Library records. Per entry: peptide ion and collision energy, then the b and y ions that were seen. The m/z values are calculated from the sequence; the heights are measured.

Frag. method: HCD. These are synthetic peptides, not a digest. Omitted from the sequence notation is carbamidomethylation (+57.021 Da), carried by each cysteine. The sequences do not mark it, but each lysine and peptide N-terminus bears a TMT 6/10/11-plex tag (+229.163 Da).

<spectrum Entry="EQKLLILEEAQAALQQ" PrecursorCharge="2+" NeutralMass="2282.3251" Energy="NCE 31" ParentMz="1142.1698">
<mz>147.076 275.135 359.213 388.219 459.256 530.293 658.352 713.458 729.389 777.979 813.498 844.529 877.527 899.038 913.045 948.564 957.613 1005.106 1069.135 1070.697 1183.781 1296.865 1425.908 1554.951 1625.988 1754.046 1825.083 1896.121</mz>
<intensity>3 9 2 5 3 3 2 9 1 20 26 3 60 2 85 100 5 31 26 8 15 8 7 7 8 6 5 5</intensity>
<ann>"y(1)" "y(2)" "b(1)" "y(3)" "y(4)" "y(5)" "y(6)" "b(8) 2+" "y(7)" "b(9) 2+" "b(10) 2+" "b(3)" "b(11) 2+" "y(14) 2+" "b(12) 2+" "b(13) 2+" "b(4)" "b(14) 2+" "b(15) 2+" "b(5)" "b(6)" "b(7)" "b(8)" "b(9)" "b(10)" "b(11)" "b(12)" "b(13)"</ann>
</spectrum>

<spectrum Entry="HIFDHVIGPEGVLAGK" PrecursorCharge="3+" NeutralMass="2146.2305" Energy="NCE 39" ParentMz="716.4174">
<mz>367.229 371.708 376.276 433.297 440.237 480.313 489.772 500.305 504.334 546.314 574.824 617.418 627.382 687.872 716.383 716.487 742.409 765.917 773.508 879.467 902.551 978.536 999.604 1056.625 1091.620 1148.641 1169.709</mz>
<intensity>12 10 9 32 100 14 23 2 34 5 5 36 11 3 5 5 72 1 15 26 3 11 9 18 6 3 7</intensity>
<ann>"b(1)" "b(4) 2+" "y(1)" "y(2)" "b(5) 2+" "b(2)" "b(6) 2+" "y(8) 2+" "y(3)" "b(7) 2+" "b(8) 2+" "y(4)" "b(3)" "b(10) 2+" "b(11) 2+" "y(5)" "b(4)" "b(12) 2+" "y(6)" "b(5)" "y(7)" "b(6)" "y(8)" "y(9)" "b(7)" "b(8)" "y(10)"</ann>
</spectrum>

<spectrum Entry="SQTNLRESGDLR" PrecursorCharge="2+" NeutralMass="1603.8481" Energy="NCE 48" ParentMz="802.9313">
<mz>175.119 288.203 317.202 445.261 546.308 547.283 659.333 660.351 676.326 773.435 1317.660</mz>
<intensity>59 100 13 12 9 4 4 18 2 6 2</intensity>
<ann>"y(1)" "y(2)" "b(1)" "b(2)" "b(3)" "y(5)" "b(10) 2+" "b(4)" "y(6)" "b(5)" "b(10)"</ann>
</spectrum>

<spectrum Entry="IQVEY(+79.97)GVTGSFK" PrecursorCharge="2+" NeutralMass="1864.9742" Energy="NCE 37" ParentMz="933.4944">
<mz>343.254 376.276 471.313 523.344 570.381 610.376 667.398 699.424 768.445 867.514 924.535 942.453 999.475 1098.543 1167.565 1256.613 1296.607 1343.645 1395.676</mz>
<intensity>82 65 100 27 36 20 41 46 43 8 43 17 15 11 10 3 5 2 6</intensity>
<ann>"b(1)" "y(1)" "b(2)" "y(2)" "b(3)" "y(3)" "y(4)" "b(4)" "y(5)" "y(6)" "y(7)" "b(5)" "b(6)" "b(7)" "y(8)" "b(9)" "y(9)" "b(10)" "y(10)"</ann>
</spectrum>

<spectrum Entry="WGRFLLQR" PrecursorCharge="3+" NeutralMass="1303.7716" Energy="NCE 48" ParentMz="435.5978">
<mz>175.119 303.178 315.190 388.724 416.262 445.266 473.271 529.346 565.837 629.372 676.414 776.440 889.525</mz>
<intensity>100 24 75 15 57 13 20 21 2 2 14 1 1</intensity>
<ann>"y(1)" "y(2)" "b(3) 2+" "b(4) 2+" "y(3)" "b(5) 2+" "b(2)" "y(4)" "b(7) 2+" "b(3)" "y(5)" "b(4)" "b(5)"</ann>
</spectrum>

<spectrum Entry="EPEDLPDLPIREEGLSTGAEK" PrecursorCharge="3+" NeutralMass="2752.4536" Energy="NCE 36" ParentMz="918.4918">
<mz>359.213 376.276 456.266 505.318 576.355 585.308 633.377 700.335 703.378 734.425 752.914 808.446 813.419 821.457 864.988 881.957 910.472 922.502 934.541 971.028 991.562 1010.525 1025.499 1027.570 1085.084 1089.560 1120.605 1125.079 1138.583 1149.605 1189.600 1198.131 1249.647 1615.885</mz>
<intensity>49 14 1 4 2 4 7 47 2 5 2 9 14 8 100 4 2 3 2 13 10 1 40 38 5 1 5 1 9 1 5 36 4 1</intensity>
<ann>"b(1)" "y(1)" "b(2)" "y(2)" "y(3)" "b(3)" "y(4)" "b(4)" "y(11) 2+" "y(5)" "b(11) 2+" "y(13) 2+" "b(5)" "y(6)" "y(14) 2+" "b(13) 2+" "b(6)" "y(15) 2+" "y(7)" "y(16) 2+" "y(8)" "b(16) 2+" "b(7)" "y(17) 2+" "y(18) 2+" "b(18) 2+" "y(9)" "b(19) 2+" "b(8)" "y(19) 2+" "b(20) 2+" "y(20) 2+" "y(10)" "y(13)"</ann>
</spectrum>

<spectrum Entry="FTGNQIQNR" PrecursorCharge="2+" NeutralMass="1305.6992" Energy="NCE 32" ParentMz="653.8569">
<mz>175.119 289.162 377.239 415.217 417.220 478.286 530.305 535.308 649.351 658.363 772.406 777.409 829.427 890.493 930.475 1018.552 1132.595</mz>
<intensity>55 13 64 1 15 28 11 13 28 9 8 100 40 67 94 37 36</intensity>
<ann>"y(1)" "y(2)" "b(1)" "y(7) 2+" "y(3)" "b(2)" "y(4)" "b(3)" "b(4)" "y(5)" "y(6)" "b(5)" "y(7)" "b(6)" "y(8)" "b(7)" "b(8)"</ann>
</spectrum>

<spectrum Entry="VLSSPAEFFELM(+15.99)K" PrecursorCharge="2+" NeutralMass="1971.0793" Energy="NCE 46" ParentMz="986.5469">
<mz>329.239 376.276 442.323 523.311 529.355 616.387 713.440 784.477 912.506 913.519 1060.588 1207.656 1336.699</mz>
<intensity>100 27 57 1 48 32 1 12 1 23 7 3 2</intensity>
<ann>"b(1)" "y(1)" "b(2)" "y(2)" "b(3)" "b(4)" "b(5)" "b(6)" "y(5)" "b(7)" "b(8)" "b(9)" "b(10)"</ann>
</spectrum>

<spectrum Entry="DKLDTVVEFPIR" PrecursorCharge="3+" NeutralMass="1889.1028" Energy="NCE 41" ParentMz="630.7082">
<mz>175.119 288.203 345.197 351.731 385.256 408.273 465.787 516.310 532.324 565.845 615.379 661.367 679.900 753.434 760.435 773.464 815.539 859.504 930.566 960.551 1031.614 1075.578 1130.682 1188.662 1229.751 1358.793</mz>
<intensity>63 2 25 10 19 6 100 49 52 51 34 12 49 5 15 21 1 14 6 34 4 10 3 5 2 2</intensity>
<ann>"y(1)" "y(2)" "b(1)" "b(2) 2+" "y(3)" "b(3) 2+" "b(4) 2+" "b(5) 2+" "y(4)" "b(6) 2+" "b(7) 2+" "y(5)" "b(8) 2+" "b(9) 2+" "y(6)" "y(11) 2+" "b(3)" "y(7)" "b(4)" "y(8)" "b(5)" "y(9)" "b(6)" "y(10)" "b(7)" "b(8)"</ann>
</spectrum>

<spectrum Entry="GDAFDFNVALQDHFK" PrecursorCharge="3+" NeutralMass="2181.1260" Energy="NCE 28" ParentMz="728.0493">
<mz>330.705 376.276 388.219 402.219 452.248 473.256 508.790 523.344 544.309 593.843 620.324 650.864 660.403 724.398 735.351 775.430 781.912 830.402 882.419 890.965 903.489 903.936 996.462 1016.573 1087.610 1095.531 1166.568 1279.652 1407.711 1522.738</mz>
<intensity>76 74 26 23 29 9 58 94 35 14 24 5 75 36 100 77 5 35 35 12 58 20 84 34 29 31 42 19 5 9</intensity>
<ann>"y(3) 2+" "y(1)" "y(4) 2+" "b(2)" "y(5) 2+" "b(3)" "y(6) 2+" "y(2)" "y(7) 2+" "y(8) 2+" "b(4)" "y(9) 2+" "y(3)" "y(10) 2+" "b(5)" "y(4)" "y(11) 2+" "b(13) 2+" "b(6)" "y(13) 2+" "y(5)" "b(14) 2+" "b(7)" "y(6)" "y(7)" "b(8)" "b(9)" "b(10)" "b(11)" "b(12)"</ann>
</spectrum>

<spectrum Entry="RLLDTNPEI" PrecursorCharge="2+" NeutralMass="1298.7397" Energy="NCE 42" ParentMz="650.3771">
<mz>132.102 261.145 358.197 364.237 386.271 414.761 471.782 499.355 520.309 584.830 612.439 727.466 828.514 942.557 1168.652</mz>
<intensity>5 4 27 100 17 16 74 4 25 11 7 45 10 53 1</intensity>
<ann>"y(1)" "y(2)" "y(3)" "b(4) 2+" "b(1)" "b(5) 2+" "b(6) 2+" "b(2)" "b(7) 2+" "b(8) 2+" "b(3)" "b(4)" "b(5)" "b(6)" "b(8)"</ann>
</spectrum>

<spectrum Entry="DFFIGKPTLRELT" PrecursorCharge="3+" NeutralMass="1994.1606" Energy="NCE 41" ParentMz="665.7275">
<mz>120.066 233.150 345.197 492.266 518.293 583.852 593.871 622.382 631.377 632.379 639.334 678.924 682.903 732.425 739.445 752.418 809.440 817.495 825.993 829.478 1243.757 1356.841</mz>
<intensity>7 2 65 41 5 100 3 13 8 43 56 10 20 3 14 21 17 3 25 34 9 5</intensity>
<ann>"y(1)" "y(2)" "b(1)" "b(2)" "y(4)" "b(6) 2+" "y(8) 2+" "y(9) 2+" "y(5)" "b(7) 2+" "b(3)" "y(10) 2+" "b(8) 2+" "y(6)" "b(9) 2+" "b(4)" "b(5)" "b(10) 2+" "y(12) 2+" "y(7)" "y(9)" "y(10)"</ann>
</spectrum>

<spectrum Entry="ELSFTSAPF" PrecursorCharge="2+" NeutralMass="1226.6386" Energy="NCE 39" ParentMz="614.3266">
<mz>166.086 263.139 334.176 359.213 472.297 559.329 706.397 807.445 894.477 965.514</mz>
<intensity>2 100 2 13 12 28 16 16 22 7</intensity>
<ann>"y(1)" "y(2)" "y(3)" "b(1)" "b(2)" "b(3)" "b(4)" "b(5)" "b(6)" "b(7)"</ann>
</spectrum>